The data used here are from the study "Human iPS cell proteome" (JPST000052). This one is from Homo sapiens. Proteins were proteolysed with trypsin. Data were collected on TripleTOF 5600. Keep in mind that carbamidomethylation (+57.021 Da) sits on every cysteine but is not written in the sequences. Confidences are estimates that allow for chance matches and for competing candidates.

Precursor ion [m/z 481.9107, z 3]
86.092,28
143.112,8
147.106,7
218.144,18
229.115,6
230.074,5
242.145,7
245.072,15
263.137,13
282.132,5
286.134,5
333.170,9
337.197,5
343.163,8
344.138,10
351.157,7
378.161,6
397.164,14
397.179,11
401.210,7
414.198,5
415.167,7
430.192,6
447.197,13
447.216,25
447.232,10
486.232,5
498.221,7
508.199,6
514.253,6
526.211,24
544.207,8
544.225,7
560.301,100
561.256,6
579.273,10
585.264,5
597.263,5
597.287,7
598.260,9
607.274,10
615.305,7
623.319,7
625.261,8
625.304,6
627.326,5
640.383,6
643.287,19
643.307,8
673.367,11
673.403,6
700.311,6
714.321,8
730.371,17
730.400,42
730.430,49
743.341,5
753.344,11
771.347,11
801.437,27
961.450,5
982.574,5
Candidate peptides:
#1 EGLDEVAGIINDAK (confidence 0.90)
Chemical formula: C61H102N16O24; Monoisotopic mass: 1442.7253 Da; Precursor error: -10.4 ppm; Matched intensity: 44%; Protein: Cytoskeleton-associated protein 5 (CKAP5, Q14008); Measured neutral mass: 1442.710 Da
Explained peaks: [(560.301, "y5"), (730.400, "y7"), (801.437, "y8"), (447.216, "y4"), (526.211, "b5-H2O"), (643.287, "b6"), (218.144, "y2"), (397.164, "b4-H2O"), (771.347, "b8"), (753.344, "b8-H2O"), (333.170, "y3"), (714.321, "b7"), (544.225, "b5"), (430.192, "y4-NH3"), (337.197, "y6²⁺")]